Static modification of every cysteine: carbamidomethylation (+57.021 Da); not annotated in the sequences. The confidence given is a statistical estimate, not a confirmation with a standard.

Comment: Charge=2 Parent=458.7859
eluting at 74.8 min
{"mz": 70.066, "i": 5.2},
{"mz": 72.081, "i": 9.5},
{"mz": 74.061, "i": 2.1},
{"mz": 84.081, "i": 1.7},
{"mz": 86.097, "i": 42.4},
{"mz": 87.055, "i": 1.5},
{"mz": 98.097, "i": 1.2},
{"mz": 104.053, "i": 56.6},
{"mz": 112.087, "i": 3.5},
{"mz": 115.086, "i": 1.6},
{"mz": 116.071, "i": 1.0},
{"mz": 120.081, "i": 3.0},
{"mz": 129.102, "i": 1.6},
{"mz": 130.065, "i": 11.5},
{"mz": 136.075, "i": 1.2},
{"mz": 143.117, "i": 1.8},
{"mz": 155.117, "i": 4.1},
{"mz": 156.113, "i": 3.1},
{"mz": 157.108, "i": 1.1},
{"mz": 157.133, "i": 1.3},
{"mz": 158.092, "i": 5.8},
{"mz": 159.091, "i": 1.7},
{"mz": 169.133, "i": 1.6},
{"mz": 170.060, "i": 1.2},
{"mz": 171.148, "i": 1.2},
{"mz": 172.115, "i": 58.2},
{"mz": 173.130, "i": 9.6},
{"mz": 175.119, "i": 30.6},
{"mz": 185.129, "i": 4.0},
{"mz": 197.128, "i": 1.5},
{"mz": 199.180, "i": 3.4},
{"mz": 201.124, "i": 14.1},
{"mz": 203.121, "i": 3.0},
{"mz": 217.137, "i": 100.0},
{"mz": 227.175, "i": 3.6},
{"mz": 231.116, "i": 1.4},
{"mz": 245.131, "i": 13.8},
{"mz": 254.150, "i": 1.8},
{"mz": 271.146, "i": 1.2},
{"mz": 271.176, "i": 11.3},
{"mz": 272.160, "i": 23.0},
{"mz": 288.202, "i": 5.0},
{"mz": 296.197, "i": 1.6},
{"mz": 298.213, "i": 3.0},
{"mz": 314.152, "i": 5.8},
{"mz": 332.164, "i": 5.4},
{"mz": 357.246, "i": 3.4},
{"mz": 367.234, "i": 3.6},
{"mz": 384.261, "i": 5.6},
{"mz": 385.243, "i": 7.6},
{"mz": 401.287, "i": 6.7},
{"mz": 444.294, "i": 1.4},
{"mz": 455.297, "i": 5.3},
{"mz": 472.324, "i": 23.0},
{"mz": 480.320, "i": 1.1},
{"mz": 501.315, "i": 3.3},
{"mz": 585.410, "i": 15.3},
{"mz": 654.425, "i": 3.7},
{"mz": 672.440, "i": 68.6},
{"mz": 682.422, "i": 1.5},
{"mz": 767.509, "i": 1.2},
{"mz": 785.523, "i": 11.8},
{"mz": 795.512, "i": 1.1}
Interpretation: MLSLALLR, secure
Calculated monoisotopic mass: 915.5576 Da
Error: -0.3 ppm
Cleavages seen: 7 of 7
Observed mass: 915.557 Da
Residues the ladder does not order: none
Peak assignments:
{"mz": 70.066, "i": 5.2} <unknown>,
{"mz": 72.081, "i": 9.5} <unknown>,
{"mz": 74.061, "i": 2.1} <unknown>,
{"mz": 84.081, "i": 1.7} <unknown>,
{"mz": 86.097, "i": 42.4} <immonium L/I>,
{"mz": 87.055, "i": 1.5} <unknown>,
{"mz": 98.097, "i": 1.2} <unknown>,
{"mz": 104.053, "i": 56.6} <immonium M>,
{"mz": 112.087, "i": 3.5} <immonium R-NH3>,
{"mz": 115.086, "i": 1.6} <unknown>,
{"mz": 116.071, "i": 1.0} <unknown>,
{"mz": 120.081, "i": 3.0} <unknown>,
{"mz": 129.102, "i": 1.6} <unknown>,
{"mz": 130.065, "i": 11.5} <unknown>,
{"mz": 136.075, "i": 1.2} <unknown>,
{"mz": 143.117, "i": 1.8} <unknown>,
{"mz": 155.117, "i": 4.1} <unknown>,
{"mz": 156.113, "i": 3.1} <unknown>,
{"mz": 157.108, "i": 1.1} <y1-H2O>,
{"mz": 157.133, "i": 1.3} <internal LA-CO>,
{"mz": 158.092, "i": 5.8} <y1-NH3>,
{"mz": 159.091, "i": 1.7} <unknown>,
{"mz": 169.133, "i": 1.6} <unknown>,
{"mz": 170.060, "i": 1.2} <unknown>,
{"mz": 171.148, "i": 1.2} <unknown>,
{"mz": 172.115, "i": 58.2} <unknown>,
{"mz": 173.130, "i": 9.6} <internal LS-CO>,
{"mz": 175.119, "i": 30.6} <y1>,
{"mz": 185.129, "i": 4.0} <internal LA>,
{"mz": 197.128, "i": 1.5} <unknown>,
{"mz": 199.180, "i": 3.4} <internal LL-CO>,
{"mz": 201.124, "i": 14.1} <internal LS>,
{"mz": 203.121, "i": 3.0} <unknown>,
{"mz": 217.137, "i": 100.0} <a2>,
{"mz": 227.175, "i": 3.6} <internal LL>,
{"mz": 231.116, "i": 1.4} <unknown>,
{"mz": 245.131, "i": 13.8} <b2>,
{"mz": 254.150, "i": 1.8} <internal SLA-H2O>,
{"mz": 271.146, "i": 1.2} <unknown>,
{"mz": 271.176, "i": 11.3} <y2-NH3>,
{"mz": 272.160, "i": 23.0} <internal SLA>,
{"mz": 288.202, "i": 5.0} <y2>,
{"mz": 296.197, "i": 1.6} <unknown>,
{"mz": 298.213, "i": 3.0} <internal LAL>,
{"mz": 314.152, "i": 5.8} <b3-H2O>,
{"mz": 332.164, "i": 5.4} <b3>,
{"mz": 357.246, "i": 3.4} <unknown>,
{"mz": 367.234, "i": 3.6} <unknown>,
{"mz": 384.261, "i": 5.6} <y3-NH3>,
{"mz": 385.243, "i": 7.6} <internal LSLA>,
{"mz": 401.287, "i": 6.7} <y3>,
{"mz": 444.294, "i": 1.4} <unknown>,
{"mz": 455.297, "i": 5.3} <y4-NH3>,
{"mz": 472.324, "i": 23.0} <y4>,
{"mz": 480.320, "i": 1.1} <unknown>,
{"mz": 501.315, "i": 3.3} <unknown>,
{"mz": 585.410, "i": 15.3} <y5>,
{"mz": 654.425, "i": 3.7} <y6-H2O>,
{"mz": 672.440, "i": 68.6} <y6>,
{"mz": 682.422, "i": 1.5} <unknown>,
{"mz": 767.509, "i": 1.2} <y7-H2O>,
{"mz": 785.523, "i": 11.8} <y7>,
{"mz": 795.512, "i": 1.1} <unknown>

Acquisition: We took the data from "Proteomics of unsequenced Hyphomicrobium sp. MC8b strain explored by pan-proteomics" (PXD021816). Organism: Hyphomicrobium sp. MC8b. The sample: strain: MC8b; material: cells; medium: mineral minimal medium; time: exponential phase; genome: PRJEB40967. The enzyme used for digestion was trypsin. Instrument of acquisition: Q Exactive HF.